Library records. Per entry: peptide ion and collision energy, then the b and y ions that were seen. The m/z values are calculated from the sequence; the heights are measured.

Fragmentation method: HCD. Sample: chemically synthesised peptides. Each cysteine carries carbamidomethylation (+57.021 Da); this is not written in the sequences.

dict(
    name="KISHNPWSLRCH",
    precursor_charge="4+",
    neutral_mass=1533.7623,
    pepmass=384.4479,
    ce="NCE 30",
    m_z=[156.077, 233.642, 236.608, 242.186, 290.664, 293.150, 316.107, 319.157, 329.218, 336.666, 339.190, 357.171, 402.858, 429.706, 431.868, 466.277, 469.563, 472.209, 478.232, 535.253, 580.320, 585.293, 603.783, 647.299, 672.325, 858.404, 955.457, 1069.500],
    intensity=[293, 119, 10, 11, 158, 28, 47, 493, 20, 219, 11, 9, 173, 331, 298, 381, 170, 110, 999, 235, 31, 117, 51, 85, 637, 241, 60, 10],
    annotation=["y1", "b4++", "y3++", "b2", "b5++", "y4++", "y2", "y7+++", "b3", "y5++", "b6++", "y8+++", "y9+++", "y6++", "y10+++", "b4", "y11+++", "y3", "y7++", "y8++", "b5", "y4", "y9++", "y10++", "y5", "y6", "y7", "y8"]
)

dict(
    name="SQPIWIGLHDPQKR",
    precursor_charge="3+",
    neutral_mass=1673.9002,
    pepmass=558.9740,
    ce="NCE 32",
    m_z=[175.119, 216.098, 264.666, 390.709, 431.272, 475.762, 528.325, 532.304, 625.344, 643.352, 681.886, 730.412, 780.411, 782.420, 893.495, 950.517, 1063.601, 1249.680],
    intensity=[67, 350, 21, 39, 7, 115, 423, 120, 507, 80, 114, 999, 120, 19, 47, 245, 90, 45],
    annotation=["y1", "b2", "y4++", "y6++", "y3", "y8++", "y4", "y9++", "y10++", "y5", "y11++", "y12++", "y6", "b7", "y7", "y8", "y9", "y10"]
)

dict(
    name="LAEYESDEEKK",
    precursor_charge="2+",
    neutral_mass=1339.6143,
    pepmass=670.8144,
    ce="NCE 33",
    m_z=[147.113, 185.128, 275.208, 314.171, 514.233, 578.754, 614.272, 735.352, 864.395, 1027.458, 1156.500, 1227.538],
    intensity=[490, 909, 268, 394, 181, 394, 394, 608, 538, 999, 547, 289],
    annotation=["y1", "b2", "y2", "b3", "y8++", "y9++", "y10++", "y6", "y7", "y8", "y9", "y10"]
)

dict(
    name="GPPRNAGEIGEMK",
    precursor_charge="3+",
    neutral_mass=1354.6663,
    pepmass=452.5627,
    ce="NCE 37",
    m_z=[147.113, 155.081, 252.134, 278.153, 289.154, 297.161, 390.193, 407.196, 408.235, 464.217, 522.278, 552.777, 577.301, 593.315, 601.303, 650.337, 706.344, 763.365, 779.379, 834.403, 948.445, 949.485],
    intensity=[803, 371, 30, 999, 14, 39, 44, 53, 41, 621, 65, 45, 306, 91, 749, 150, 58, 101, 386, 22, 41, 22],
    annotation=["y1", "b2", "b3", "y2", "y5++", "b6++", "b8++", "y3", "b4", "y4", "b5", "y10++", "y5", "b6", "y11++", "b7", "y6", "y7", "b8", "y8", "y9", "b10"]
)

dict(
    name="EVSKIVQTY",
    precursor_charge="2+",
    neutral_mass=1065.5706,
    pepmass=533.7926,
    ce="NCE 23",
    m_z=[182.081, 229.118, 283.129, 316.150, 392.732, 411.187, 419.737, 443.256, 444.245, 510.256, 557.329, 623.340, 656.398, 751.435, 784.456, 838.467, 885.504, 937.535],
    intensity=[792, 195, 999, 9, 31, 258, 10, 98, 20, 75, 79, 38, 183, 53, 386, 610, 230, 12],
    annotation=["y1", "b2", "y2", "b3", "b7++", "y3", "y7++", "b8++", "b4", "y4", "b5", "y5", "b6", "y6", "b7", "y7", "b8", "y8"]
)

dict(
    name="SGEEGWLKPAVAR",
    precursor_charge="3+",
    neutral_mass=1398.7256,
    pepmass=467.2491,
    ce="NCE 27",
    m_z=[145.061, 175.119, 257.161, 274.103, 321.208, 345.224, 377.750, 403.146, 416.262, 470.790, 499.301, 513.314, 563.822, 628.343, 641.409, 646.247, 656.854, 754.493, 759.331, 997.594],
    intensity=[279, 47, 305, 157, 108, 48, 51, 25, 64, 86, 475, 999, 637, 627, 169, 49, 890, 151, 55, 15],
    annotation=["b2", "y1", "y5++", "b3", "y6++", "y3", "y7++", "b4", "y4", "y8++", "y9++", "y5", "y10++", "y11++", "y6", "b6", "y12++", "y7", "b7", "y9"]
)